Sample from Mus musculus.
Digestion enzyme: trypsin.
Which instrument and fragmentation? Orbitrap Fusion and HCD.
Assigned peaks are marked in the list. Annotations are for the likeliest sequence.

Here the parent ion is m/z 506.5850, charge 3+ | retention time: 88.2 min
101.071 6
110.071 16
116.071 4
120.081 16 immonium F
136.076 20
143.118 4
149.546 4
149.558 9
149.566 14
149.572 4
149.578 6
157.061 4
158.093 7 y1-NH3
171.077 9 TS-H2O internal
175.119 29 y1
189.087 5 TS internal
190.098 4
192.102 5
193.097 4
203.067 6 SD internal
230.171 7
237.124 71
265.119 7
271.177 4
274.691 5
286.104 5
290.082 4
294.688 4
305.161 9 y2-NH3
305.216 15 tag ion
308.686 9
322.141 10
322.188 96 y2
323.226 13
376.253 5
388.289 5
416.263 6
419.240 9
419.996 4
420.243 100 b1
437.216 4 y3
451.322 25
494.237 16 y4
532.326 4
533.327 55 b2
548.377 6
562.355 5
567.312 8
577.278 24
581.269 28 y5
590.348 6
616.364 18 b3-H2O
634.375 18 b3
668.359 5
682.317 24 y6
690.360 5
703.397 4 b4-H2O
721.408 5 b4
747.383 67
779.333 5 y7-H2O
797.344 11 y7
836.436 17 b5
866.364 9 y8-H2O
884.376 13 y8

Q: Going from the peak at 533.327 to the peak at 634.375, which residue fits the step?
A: Peak-to-peak difference 101.048; matches threonine (T), residue mass 101.048.

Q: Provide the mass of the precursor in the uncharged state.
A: The expression (m/z − 1.00728) × 3 evaluates to 1516.733 Da.

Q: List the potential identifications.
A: [+304.2071]-DITSDTSGDFR - 99%

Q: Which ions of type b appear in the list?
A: b1, b2, b3, b4 and b5.

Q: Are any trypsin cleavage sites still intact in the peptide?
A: No.

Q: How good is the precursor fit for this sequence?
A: Theoretical m/z 506.5849; mass error +0.1 ppm.

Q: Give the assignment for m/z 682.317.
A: The peak at m/z 682.317 is assigned to y6, which represents the last 6 residues (TSGDFR), charge 1+.